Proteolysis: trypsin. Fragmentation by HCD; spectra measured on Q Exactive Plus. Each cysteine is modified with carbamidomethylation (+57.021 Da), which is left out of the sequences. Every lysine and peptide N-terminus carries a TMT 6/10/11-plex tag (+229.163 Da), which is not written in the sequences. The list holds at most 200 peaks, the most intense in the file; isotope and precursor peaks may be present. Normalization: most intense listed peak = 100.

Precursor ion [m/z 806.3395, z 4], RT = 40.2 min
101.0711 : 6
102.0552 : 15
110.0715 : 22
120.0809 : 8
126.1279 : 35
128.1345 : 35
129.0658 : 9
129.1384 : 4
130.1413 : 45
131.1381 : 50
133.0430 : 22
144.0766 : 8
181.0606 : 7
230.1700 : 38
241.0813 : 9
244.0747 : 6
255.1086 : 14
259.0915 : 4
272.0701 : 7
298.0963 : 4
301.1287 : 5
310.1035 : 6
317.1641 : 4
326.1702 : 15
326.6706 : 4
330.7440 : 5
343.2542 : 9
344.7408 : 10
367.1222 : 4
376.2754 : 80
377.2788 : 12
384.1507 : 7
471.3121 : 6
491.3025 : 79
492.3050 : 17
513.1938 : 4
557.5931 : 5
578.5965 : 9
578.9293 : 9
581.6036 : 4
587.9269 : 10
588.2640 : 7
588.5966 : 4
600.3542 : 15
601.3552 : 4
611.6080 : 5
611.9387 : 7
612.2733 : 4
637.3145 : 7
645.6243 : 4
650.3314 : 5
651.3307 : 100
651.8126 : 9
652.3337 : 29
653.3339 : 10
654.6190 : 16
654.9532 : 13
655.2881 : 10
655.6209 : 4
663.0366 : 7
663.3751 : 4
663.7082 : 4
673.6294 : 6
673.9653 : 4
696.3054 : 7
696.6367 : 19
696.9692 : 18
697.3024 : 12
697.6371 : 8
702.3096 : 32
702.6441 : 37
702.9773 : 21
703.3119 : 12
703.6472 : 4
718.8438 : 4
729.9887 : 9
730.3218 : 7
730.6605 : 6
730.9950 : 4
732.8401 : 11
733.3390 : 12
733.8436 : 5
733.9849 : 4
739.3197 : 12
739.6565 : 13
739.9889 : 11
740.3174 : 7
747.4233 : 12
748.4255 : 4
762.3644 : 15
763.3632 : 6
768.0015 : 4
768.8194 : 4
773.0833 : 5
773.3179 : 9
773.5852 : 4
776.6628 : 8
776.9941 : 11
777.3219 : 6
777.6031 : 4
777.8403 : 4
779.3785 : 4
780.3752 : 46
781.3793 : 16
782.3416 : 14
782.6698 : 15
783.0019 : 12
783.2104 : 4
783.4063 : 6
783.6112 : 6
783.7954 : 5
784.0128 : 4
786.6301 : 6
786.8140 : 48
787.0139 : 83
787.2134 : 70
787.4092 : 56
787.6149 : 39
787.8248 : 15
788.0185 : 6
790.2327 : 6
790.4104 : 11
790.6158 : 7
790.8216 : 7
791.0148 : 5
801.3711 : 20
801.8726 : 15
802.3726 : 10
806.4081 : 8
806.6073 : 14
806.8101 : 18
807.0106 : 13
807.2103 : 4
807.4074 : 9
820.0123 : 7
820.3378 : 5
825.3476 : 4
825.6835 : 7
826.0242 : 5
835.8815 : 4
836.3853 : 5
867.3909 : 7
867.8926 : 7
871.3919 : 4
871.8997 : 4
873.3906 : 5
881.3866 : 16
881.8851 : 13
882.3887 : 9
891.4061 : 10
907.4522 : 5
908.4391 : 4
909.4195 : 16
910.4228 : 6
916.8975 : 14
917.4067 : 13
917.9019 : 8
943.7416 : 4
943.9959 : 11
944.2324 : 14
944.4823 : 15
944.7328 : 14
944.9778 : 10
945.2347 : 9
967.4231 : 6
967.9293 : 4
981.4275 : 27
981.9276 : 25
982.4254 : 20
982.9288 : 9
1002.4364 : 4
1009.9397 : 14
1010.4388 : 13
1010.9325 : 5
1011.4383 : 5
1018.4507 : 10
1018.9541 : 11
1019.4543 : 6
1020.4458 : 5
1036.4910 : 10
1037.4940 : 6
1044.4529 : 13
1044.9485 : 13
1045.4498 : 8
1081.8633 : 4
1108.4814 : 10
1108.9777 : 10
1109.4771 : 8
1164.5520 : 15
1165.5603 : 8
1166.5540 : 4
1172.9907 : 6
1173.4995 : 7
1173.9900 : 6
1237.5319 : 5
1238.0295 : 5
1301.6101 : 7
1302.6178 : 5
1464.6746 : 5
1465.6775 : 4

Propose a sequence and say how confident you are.
IQEFCEQHYHCAEGS(+79.97)QEECDK
Confidence: 0.99

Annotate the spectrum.
101.0711 immonium Q
102.0552 immonium E
110.0715 immonium H
120.0809 immonium F
126.1279 tag reporter
128.1345 tag reporter
129.1384 tag reporter
130.1413 tag reporter
131.1381 tag reporter
133.0430 immonium C(cam)
230.1700 tag ion
241.0813 internal-EE-H2O
259.0915 internal-EE
298.0963 internal-HC
301.1287 internal-HY
317.1641 y3-H2O^2
326.1702 y3^2
326.6706 y3^2 M+1
343.2542 b1
376.2754 y1
377.2788 y1 M+1
471.3121 b2
491.3025 y2
492.3050 y2 M+1
587.9269 b11^3
588.2640 b11^3 M+1
588.5966 b11^3 M+2
600.3542 b3
601.3552 b3 M+1
611.6080 b12^3
611.9387 b12^3 M+1
612.2733 b12^3 M+2
651.3307 y3
652.3337 y3 M+1
653.3339 y3 M+2
654.6190 b13^3
654.9532 b13^3 M+1
655.2881 b13^3 M+2
655.6209 b13^3 M+3
673.6294 b14^3
673.9653 b14^3 M+1
732.8401 b9^2
733.3390 b9^2 M+1
733.8436 b9^2 M+2
747.4233 b4
748.4255 b4 M+1
762.3644 y4-H2O
763.3632 y4-H2O M+1
780.3752 y4
781.3793 y4 M+1
801.3711 b10^2
801.8726 b10^2 M+1
802.3726 b10^2 M+2
881.3866 b11^2
881.8851 b11^2 M+1
882.3887 b11^2 M+2
891.4061 y5-H2O
907.4522 b5
909.4195 y5
910.4228 y5 M+1
916.8975 b12^2
917.4067 b12^2 M+1
917.9019 b12^2 M+2
981.4275 b13^2
981.9276 b13^2 M+1
982.4254 b13^2 M+2
982.9288 b13^2 M+3
1009.9397 b14^2
1010.4388 b14^2 M+1
1010.9325 b14^2 M+2
1011.4383 b14^2 M+3
1036.4910 b6
1037.4940 b6 M+1
1044.4529 b15-H3PO4^2
1044.9485 b15-H3PO4^2 M+1
1045.4498 b15-H3PO4^2 M+2
1108.4814 b16-H3PO4^2
1108.9777 b16-H3PO4^2 M+1
1109.4771 b16-H3PO4^2 M+2
1164.5520 b7
1165.5603 b7 M+1
1166.5540 b7 M+2
1172.9907 b17-H3PO4^2
1173.4995 b17-H3PO4^2 M+1
1301.6101 b8
1302.6178 b8 M+1
1464.6746 b9
1465.6775 b9 M+1

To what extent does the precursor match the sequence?
The calculated m/z equals 806.3397; accordingly, the error equals -0.2 ppm.

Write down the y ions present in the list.
y1, y2, y3, y4 and y5.

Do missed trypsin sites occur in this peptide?
It has none.

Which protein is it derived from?
Tyrosine aminotransferase (Tat, Q8QZR1), residues 434 to 454.